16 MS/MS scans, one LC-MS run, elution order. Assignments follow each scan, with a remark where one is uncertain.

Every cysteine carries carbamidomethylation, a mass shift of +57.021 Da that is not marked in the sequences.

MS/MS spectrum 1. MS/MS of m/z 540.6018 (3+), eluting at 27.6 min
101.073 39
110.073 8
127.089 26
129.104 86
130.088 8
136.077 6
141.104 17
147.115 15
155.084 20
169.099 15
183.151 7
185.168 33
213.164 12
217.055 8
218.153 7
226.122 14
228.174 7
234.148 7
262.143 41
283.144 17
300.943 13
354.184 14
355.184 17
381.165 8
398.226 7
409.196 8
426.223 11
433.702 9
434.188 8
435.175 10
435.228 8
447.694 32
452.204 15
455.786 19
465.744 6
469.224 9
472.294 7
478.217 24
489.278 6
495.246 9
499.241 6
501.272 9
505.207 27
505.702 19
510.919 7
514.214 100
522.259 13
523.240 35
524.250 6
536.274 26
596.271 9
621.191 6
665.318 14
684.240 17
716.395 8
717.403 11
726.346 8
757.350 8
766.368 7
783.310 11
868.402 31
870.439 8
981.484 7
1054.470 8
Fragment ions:
110.073 imm. H
129.104 y1-H2O
130.088 y1-NH3
141.104 a2
147.115 y1
169.099 b2
234.148 y2
435.228 y4
536.274 y5
596.271 y12(2+)
665.318 y6
726.346 y14(2+)
766.368 y7
1054.470 y11
Sequences that fit: {"APIFHGSGSTETSNSK": 0.99}

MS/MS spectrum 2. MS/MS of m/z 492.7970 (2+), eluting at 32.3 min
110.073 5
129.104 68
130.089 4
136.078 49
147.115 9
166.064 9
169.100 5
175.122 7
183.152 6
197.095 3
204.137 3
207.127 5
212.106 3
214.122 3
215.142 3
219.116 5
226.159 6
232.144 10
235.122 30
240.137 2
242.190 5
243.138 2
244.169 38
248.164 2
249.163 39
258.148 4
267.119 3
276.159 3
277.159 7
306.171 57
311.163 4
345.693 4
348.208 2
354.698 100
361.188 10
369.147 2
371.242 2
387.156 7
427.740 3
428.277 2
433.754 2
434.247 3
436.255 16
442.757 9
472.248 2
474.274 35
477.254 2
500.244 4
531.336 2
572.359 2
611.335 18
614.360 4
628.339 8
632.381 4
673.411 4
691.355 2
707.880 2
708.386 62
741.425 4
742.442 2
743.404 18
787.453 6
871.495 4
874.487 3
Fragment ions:
129.104 y1-H2O
130.089 y1-NH3
147.115 y1
226.159 y2-H2O
242.190 b2
244.169 y2
427.740 y8-NH3(2+)
436.255 y8(2+)
614.360 y6
628.339 b6
741.425 b7
743.404 y7
871.495 y8
Sequences that fit: {"IKEADAIPK": 0.99}

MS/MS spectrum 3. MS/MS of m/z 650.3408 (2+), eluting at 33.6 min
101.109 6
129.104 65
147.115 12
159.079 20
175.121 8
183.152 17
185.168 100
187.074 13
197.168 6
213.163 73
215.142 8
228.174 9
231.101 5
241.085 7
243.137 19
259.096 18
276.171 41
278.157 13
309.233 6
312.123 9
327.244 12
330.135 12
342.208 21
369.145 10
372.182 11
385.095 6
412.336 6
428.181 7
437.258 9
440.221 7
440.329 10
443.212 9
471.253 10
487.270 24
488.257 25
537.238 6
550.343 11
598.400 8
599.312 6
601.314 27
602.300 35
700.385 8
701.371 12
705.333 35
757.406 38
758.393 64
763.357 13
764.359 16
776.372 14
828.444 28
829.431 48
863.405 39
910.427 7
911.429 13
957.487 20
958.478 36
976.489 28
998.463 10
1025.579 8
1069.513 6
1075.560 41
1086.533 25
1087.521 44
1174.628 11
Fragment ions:
175.121 y1
185.168 a2
213.163 b2
276.171 y2
312.123 int EEA-H2O
330.135 int EEA
342.208 b3
372.182 int LEE
471.253 b4
488.257 y4
599.312 b6
602.300 y5
701.371 y6
758.393 y7
829.431 y8
958.478 y9
1069.513 y10-H2O
1087.521 y10
Sequences that fit: {"VLEEAGVNPN(+0.98)TR": 0.90, "VLEEAGVN(+0.98)PNTR": 0.05}

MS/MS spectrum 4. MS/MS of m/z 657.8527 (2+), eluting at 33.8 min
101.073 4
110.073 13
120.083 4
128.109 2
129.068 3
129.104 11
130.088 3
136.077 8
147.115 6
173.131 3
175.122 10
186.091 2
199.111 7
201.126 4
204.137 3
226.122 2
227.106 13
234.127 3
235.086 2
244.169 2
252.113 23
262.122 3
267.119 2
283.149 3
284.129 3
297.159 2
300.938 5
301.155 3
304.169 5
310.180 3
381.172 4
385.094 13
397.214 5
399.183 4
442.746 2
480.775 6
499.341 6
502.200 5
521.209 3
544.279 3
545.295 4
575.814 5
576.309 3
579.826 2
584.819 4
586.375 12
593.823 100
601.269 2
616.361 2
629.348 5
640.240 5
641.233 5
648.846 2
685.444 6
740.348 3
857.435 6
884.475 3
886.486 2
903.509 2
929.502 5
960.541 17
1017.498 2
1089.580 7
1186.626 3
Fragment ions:
101.073 a2
129.068 b2
175.122 y1
199.111 int PE-CO
226.122 b3
227.106 int PE
284.129 int PEG
480.775 y8(2+)
499.341 y4
502.200 int PEGW(+31.99)
545.295 y9(2+)
584.819 y10-H2O(2+)
586.375 y5
593.823 y10(2+)
601.269 int PEGW(+31.99)V
629.348 y11(2+)
648.846 p-H2O(2+)
685.444 y6
886.486 y7-NH3
903.509 y7
960.541 y8
1089.580 y9
1186.626 y10
Sequences that fit: {"GAPEGW(+31.99)VSPVKR": 0.90}

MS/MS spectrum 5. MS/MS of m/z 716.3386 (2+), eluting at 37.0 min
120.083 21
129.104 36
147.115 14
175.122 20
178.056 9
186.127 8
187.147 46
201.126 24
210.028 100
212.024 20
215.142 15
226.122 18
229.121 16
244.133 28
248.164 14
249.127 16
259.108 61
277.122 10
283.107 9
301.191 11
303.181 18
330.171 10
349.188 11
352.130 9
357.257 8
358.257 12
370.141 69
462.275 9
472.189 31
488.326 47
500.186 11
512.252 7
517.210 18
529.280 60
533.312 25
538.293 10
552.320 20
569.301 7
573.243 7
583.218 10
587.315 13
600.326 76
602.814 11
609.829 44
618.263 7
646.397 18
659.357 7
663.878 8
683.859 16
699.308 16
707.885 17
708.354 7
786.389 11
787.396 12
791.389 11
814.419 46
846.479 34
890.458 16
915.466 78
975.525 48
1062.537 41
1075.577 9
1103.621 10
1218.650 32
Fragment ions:
120.083 imm. F
175.122 y1
283.107 int D(-18.01)GQ
303.181 y2
352.130 b4-H2O
370.141 b4
500.186 b5-NH3
512.252 y4-NH3
517.210 b5
529.280 y4
618.263 b6
814.419 y7
915.466 y8
1062.537 y9
Sequences that fit: {"SD(-18.01)GQFTVDAPEQR": 0.55, "S(-18.01)DGQFTVDAPEQR": 0.35}

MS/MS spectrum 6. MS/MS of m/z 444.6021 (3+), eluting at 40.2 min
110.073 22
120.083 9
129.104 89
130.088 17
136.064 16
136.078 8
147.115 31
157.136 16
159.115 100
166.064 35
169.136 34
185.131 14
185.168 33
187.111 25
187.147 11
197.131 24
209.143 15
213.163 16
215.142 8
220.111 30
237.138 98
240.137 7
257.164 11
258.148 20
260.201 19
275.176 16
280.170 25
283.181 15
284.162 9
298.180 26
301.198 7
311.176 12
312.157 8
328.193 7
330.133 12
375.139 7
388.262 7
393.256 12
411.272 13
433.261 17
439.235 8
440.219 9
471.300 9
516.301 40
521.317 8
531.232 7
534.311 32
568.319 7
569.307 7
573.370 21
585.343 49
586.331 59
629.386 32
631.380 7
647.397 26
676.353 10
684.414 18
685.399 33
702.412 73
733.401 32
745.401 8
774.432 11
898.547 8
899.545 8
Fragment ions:
110.073 imm. H
129.104 y1-H2O
130.088 y1-NH3
147.115 y1
209.143 a2
237.138 b2
257.164 y2-H2O
258.148 y2-NH3
275.176 y2
280.170 int PVT-H2O
298.180 int PVT
312.157 int N(-17.03)TL
388.262 y3
433.261 b4
440.219 int N(-17.03)TLQ
471.300 y4-H2O
516.301 b5-H2O
534.311 b5
568.319 y5-H2O
569.307 y5-NH3
586.331 y5
629.386 b6-H2O
647.397 b6
685.399 y6
Sequences that fit: {"VHPVTLVN(-17.03)TLQK": 0.75}

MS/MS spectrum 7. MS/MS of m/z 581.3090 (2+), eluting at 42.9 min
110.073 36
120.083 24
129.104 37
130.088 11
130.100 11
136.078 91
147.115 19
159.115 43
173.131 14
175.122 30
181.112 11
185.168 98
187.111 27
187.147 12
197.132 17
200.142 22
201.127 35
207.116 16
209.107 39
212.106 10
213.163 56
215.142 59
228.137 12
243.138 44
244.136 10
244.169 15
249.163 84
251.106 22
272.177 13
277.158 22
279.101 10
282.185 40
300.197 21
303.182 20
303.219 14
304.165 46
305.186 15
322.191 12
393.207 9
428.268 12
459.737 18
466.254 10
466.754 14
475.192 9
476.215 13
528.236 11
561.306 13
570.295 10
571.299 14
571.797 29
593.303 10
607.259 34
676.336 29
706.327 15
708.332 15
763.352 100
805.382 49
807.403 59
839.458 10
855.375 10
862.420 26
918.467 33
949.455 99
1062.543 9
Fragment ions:
175.122 y1
185.168 a2
213.163 b2
282.185 b3-H2O
300.197 b3
304.165 y2
476.215 y4
607.259 y5
706.327 y6
763.352 y7
862.420 y8
949.455 y9
1062.543 y10
Sequences that fit: {"VLSVGVMGDER": 0.99}

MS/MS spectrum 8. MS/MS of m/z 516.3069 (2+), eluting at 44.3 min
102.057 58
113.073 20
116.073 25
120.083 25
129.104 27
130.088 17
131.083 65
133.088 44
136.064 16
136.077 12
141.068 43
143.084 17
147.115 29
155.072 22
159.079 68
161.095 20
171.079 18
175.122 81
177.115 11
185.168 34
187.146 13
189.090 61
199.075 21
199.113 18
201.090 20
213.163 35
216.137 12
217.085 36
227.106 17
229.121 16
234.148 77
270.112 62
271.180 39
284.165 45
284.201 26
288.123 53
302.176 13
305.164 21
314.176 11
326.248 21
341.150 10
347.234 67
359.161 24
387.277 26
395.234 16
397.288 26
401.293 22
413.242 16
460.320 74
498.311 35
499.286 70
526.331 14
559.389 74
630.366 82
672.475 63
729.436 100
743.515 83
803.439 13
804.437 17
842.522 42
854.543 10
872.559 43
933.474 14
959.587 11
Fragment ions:
102.057 imm. E
161.095 a2
171.079 b2-H2O
175.122 y1
189.090 b2
284.165 b3-H2O
302.176 b3
387.277 y3
498.311 y4-H2O
630.366 y5
729.436 y6
842.522 y7
Sequences that fit: {"STIVNEIVR selected as M+1": 0.99}

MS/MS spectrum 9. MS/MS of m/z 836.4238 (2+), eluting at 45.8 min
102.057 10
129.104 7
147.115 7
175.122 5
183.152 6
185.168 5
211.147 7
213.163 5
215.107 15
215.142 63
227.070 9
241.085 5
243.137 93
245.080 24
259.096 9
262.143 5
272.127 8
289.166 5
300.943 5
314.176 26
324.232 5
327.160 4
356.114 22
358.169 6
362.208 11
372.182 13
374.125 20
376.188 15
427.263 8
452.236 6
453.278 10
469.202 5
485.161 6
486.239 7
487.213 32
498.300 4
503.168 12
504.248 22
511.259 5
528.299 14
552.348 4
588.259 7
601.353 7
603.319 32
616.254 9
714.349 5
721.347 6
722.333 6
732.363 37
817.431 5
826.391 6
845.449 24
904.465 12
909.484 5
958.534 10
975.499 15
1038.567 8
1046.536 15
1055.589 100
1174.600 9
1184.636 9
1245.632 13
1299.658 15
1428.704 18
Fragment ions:
102.057 imm. E
129.104 y1-H2O
147.115 y1
183.152 int PL-CO
211.147 int PL
215.142 a2
227.070 int ED-H2O
241.085 int EE-H2O
243.137 b2
245.080 int ED
259.096 int EE
262.143 y2
324.232 int PLL
356.114 int EED-H2O
372.182 b3
374.125 int EED
376.188 y3
453.278 int EPLL
469.202 b4-H2O
486.239 y4-H2O
487.213 b4
503.168 int EEDE
504.248 y4
528.299 y9(2+)
552.348 int PLLEV
588.259 a5
603.319 y5
616.254 b5
714.349 y6-H2O
732.363 y6
826.391 b7
845.449 y7
958.534 y8
1038.567 y9-NH3
1055.589 y9
1184.636 y10
1299.658 y11
1428.704 y12
Sequences that fit: {"IEEDEPLLEVQNDK selected as M+1": 0.99}

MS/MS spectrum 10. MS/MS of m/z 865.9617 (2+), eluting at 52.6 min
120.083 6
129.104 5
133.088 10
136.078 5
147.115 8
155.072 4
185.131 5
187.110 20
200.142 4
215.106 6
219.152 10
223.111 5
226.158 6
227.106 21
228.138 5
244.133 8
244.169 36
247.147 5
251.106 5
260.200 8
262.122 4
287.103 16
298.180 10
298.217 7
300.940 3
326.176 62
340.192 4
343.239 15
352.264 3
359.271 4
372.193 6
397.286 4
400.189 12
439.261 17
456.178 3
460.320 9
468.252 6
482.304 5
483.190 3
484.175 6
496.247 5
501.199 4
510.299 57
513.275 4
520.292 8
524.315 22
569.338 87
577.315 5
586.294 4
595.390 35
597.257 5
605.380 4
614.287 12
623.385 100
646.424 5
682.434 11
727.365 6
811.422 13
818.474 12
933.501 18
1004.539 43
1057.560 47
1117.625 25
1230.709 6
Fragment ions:
129.104 y1-H2O
147.115 y1
187.110 a2
215.106 b2
260.200 y2
287.103 int N(+0.98)GN
298.217 int LLA
359.271 y3
400.189 int N(+0.98)GNL
460.320 y4
483.190 b5-H2O
484.175 b5-NH3
501.199 b5
586.294 a6
597.257 b6-NH3
614.287 b6
646.424 y6
727.365 b7
818.474 y8
933.501 y9
1004.539 y10
1117.625 y11
1230.709 y12
Sequences that fit: {"DVN(+0.98)GNLLADGDSVTVIK": 0.95}

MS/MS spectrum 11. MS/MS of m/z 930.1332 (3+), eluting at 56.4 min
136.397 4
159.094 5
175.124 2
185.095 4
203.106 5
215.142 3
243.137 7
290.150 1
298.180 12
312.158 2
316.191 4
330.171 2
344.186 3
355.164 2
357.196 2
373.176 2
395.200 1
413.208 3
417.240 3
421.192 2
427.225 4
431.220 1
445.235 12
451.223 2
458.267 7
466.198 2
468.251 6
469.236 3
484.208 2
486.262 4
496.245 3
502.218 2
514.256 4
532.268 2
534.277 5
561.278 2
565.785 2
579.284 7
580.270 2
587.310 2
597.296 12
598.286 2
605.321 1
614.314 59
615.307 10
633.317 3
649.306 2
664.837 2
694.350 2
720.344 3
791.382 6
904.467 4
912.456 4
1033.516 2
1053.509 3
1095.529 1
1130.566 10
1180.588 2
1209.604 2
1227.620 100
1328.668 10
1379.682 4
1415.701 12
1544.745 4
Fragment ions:
159.094 imm. W
344.186 y3-NH3
357.196 b3
458.267 y4
1095.529 y19(2+)
1180.588 y21(2+)
Sequences that fit: {"VAWAGICGSDLHEYQEGPVFIPVDK selected as M+1": 0.45}

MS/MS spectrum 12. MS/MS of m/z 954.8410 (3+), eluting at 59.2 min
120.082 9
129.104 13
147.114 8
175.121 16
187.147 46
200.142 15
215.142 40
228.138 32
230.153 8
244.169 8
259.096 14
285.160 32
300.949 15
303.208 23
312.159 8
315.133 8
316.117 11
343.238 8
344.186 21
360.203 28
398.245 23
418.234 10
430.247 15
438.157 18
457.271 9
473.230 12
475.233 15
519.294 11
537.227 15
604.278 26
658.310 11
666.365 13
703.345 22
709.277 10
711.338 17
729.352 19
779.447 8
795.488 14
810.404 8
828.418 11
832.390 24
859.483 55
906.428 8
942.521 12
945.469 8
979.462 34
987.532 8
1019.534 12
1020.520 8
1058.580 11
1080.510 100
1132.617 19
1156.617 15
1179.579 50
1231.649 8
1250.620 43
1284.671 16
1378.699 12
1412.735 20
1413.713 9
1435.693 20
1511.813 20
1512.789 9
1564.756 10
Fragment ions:
175.121 y1
230.153 b2
343.238 b3
398.245 y7-CH4SO(2+)
430.247 y7(2+)
859.483 y7
987.532 y8
1058.580 y9
Sequences that fit: {"TKIPDVTTYILNADEEAQPVM(+15.99)EVLR selected as M+1": 0.85}

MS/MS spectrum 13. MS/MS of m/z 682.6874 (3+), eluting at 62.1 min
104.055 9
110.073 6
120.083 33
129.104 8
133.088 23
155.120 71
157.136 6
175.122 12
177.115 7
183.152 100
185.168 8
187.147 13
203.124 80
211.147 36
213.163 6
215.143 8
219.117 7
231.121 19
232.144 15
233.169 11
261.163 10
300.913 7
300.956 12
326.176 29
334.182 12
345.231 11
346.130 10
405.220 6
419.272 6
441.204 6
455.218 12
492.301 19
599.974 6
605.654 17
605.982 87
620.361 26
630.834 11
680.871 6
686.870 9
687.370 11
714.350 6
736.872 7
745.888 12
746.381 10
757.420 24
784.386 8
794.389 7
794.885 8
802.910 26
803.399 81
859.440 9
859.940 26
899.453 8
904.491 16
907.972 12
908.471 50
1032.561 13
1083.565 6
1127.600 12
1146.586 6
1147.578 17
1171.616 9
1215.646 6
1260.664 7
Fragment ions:
104.055 imm. M
110.073 imm. H
120.083 imm. F
175.122 y1
183.152 int PI-CO
187.147 int TL-CO
203.124 a2
211.147 int PI
215.143 int TL
231.121 b2
232.144 y2
233.169 int FL-CO
261.163 int FL
326.176 int PID
345.231 y3
346.130 int DET
455.218 int PIDE
492.301 y4
605.982 y15(3+)
620.361 y5
630.834 y10(2+)
736.872 y12-H2O(2+)
745.888 y12(2+)
757.420 y6
794.389 y13-H2O(2+)
794.885 y13-NH3(2+)
803.399 y13(2+)
859.940 y14(2+)
904.491 y7
908.471 y15(2+)
1032.561 y8
1147.578 y9
1260.664 y10
Sequences that fit: {"VMPIDETLN(+0.98)QFHQFLGR": 0.98}

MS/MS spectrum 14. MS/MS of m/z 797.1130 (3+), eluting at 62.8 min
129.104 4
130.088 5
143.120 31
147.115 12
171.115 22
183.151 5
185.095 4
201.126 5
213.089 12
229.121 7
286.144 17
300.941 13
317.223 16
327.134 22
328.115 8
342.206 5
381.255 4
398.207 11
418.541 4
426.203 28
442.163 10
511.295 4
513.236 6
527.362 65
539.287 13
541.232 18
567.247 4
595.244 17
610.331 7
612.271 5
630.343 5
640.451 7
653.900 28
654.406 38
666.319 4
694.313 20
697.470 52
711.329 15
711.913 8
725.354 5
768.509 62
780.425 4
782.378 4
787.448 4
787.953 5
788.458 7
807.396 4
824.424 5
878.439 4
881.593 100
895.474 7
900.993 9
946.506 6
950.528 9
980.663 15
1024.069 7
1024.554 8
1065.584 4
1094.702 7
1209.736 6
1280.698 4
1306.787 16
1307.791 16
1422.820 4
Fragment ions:
129.104 y1-H2O
130.088 y1-NH3
147.115 y1
201.126 a2
229.121 b2
342.206 b3
900.993 y17(2+)
946.506 y8
950.528 y18(2+)
1024.069 y19(2+)
Sequences that fit: {"LDIFVNNAASGVLKPVMELTEK selected as M+1": 0.80}

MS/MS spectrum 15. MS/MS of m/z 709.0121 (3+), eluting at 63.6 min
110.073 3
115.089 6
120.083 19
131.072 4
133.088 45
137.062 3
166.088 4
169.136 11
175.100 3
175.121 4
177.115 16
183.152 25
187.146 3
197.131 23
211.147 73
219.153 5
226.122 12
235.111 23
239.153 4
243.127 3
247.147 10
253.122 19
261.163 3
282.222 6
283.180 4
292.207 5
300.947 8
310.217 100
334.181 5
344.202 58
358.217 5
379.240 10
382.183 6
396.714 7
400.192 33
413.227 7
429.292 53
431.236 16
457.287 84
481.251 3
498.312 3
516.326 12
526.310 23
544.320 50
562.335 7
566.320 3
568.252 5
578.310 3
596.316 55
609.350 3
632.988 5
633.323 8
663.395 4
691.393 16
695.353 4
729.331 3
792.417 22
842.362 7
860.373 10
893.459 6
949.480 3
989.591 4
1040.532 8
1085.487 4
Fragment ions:
110.073 imm. H
120.083 imm. F
175.121 y1
396.714 y6(2+)
566.320 y4
729.331 b6
792.417 y6
842.362 b7-H2O
860.373 b7
893.459 y7
1040.532 y8
1085.487 b9
Sequences that fit: {"N(+0.98)LHFESMPQFTPELFMR": 0.85}

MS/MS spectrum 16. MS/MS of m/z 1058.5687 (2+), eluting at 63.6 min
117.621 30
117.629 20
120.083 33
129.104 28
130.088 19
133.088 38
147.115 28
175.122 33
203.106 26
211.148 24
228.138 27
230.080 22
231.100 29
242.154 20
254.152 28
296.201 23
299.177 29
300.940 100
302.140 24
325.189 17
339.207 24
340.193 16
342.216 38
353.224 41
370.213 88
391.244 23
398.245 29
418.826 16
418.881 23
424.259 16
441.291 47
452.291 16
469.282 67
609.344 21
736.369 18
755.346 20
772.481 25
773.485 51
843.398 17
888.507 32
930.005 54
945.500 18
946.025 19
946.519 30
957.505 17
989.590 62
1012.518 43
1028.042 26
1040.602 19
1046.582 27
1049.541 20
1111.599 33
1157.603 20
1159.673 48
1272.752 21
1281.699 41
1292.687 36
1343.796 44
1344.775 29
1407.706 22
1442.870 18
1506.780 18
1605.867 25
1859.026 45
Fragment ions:
129.104 y1-H2O
130.088 y1-NH3
147.115 y1
230.080 b2
391.244 y3
843.398 b8
1046.582 y9
1159.673 y10
1272.752 y11
1343.796 y12
1442.870 y13
Sequences that fit: {"NDNSELVALLTQQNALLMK selected as M+1": 0.70, "NDN(+0.98)SELVALLTQQNALLMK": 0.15}

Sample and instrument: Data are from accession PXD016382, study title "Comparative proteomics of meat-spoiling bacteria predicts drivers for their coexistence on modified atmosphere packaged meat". Recorded for this sample: material: bacterial cells; medium: meat simulation medium; time: exponential growth phase. Digestion protease: trypsin. Precursors were fragmented using HCD; instrument: Q Exactive HF-X.